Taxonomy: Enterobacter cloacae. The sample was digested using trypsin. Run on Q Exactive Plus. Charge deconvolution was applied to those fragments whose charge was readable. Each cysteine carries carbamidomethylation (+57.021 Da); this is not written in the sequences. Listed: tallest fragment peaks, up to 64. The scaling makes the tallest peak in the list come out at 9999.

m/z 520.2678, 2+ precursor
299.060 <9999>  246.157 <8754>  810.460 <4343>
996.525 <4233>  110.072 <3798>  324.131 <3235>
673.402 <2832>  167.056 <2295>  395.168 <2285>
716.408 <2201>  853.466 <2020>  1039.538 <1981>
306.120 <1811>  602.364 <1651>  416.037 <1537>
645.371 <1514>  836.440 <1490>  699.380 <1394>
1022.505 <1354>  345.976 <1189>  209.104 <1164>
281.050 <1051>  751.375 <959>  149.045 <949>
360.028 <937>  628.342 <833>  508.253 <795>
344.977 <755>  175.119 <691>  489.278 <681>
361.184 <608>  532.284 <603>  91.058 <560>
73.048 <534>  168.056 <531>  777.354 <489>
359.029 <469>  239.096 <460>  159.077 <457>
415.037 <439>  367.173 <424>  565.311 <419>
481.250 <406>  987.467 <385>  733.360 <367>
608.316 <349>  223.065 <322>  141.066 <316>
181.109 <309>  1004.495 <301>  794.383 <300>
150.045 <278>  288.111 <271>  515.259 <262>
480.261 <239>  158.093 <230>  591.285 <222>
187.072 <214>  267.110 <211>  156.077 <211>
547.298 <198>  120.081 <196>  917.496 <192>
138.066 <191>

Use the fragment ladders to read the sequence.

The precursor m/z of 520.2678 at charge 2+ translates to a neutral mass of 1038.521 Da.

y fragments, read from the C-terminus, starting with one water and one proton (19.018):
y1 175.119: +156.101 = R
y2 246.157: +71.038 = A
y3 361.184: +115.027 = D
y4 532.284: +171.100 = K(+43.01)
y5 645.371: +113.087 = L/I
y6 716.408: +71.037 = A
y7 853.466: +137.058 = H
Step from the last y ion to MH+: 186.06 = a gap that may be W, or A + D, or E + G (this step gives no order)

From the N-terminus, the b series, with one proton (1.007) as its origin:
b ion 187.072: +186.065 = a gap that may be W, or A + D, or E + G (this step gives no order)
b ion 324.131: +137.059 = H
b ion 395.168: +71.037 = A
b ion 508.253: +113.085 = L/I
b ion 794.383: +286.130 = residues not identified by this step
Gap between the last b ion and the whole peptide (MH+, less water): 227.13 = a gap that may be A + R, or L/I + N, or Q + V (this step gives no order)

Reading, N- to C-terminus: [gap 186.065]HALK(+43.01)DAR (unresolved stretches are given as masses). Leu and Ile weigh the same, so both are written L.

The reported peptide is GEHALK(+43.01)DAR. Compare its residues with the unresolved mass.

186.065: GE, 186.064 by calculation
Its calculated mass is 1038.521 Da, and the precursor gives 1038.521.

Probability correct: 90%
Peak identities: 110.072 -> immonium H; 158.093 -> y1-17; 159.077 -> a2; 175.119 -> y1; 181.109 -> internal-HA-28; 187.072 -> b2; 209.104 -> internal-HA; 246.157 -> y2; 267.110 -> internal-EH; 306.120 -> b3-18; 324.131 -> b3; 361.184 -> y3; 367.173 -> a4; 395.168 -> b4; 480.261 -> a5; 508.253 -> b5; 515.259 -> y4-17; 532.284 -> y4; 628.342 -> y5-17; 645.371 -> y5; 699.380 -> y6-17; 716.408 -> y6; 777.354 -> b7-17; 794.383 -> b7; 836.440 -> y7-17; 853.466 -> y7; 1039.538 -> parent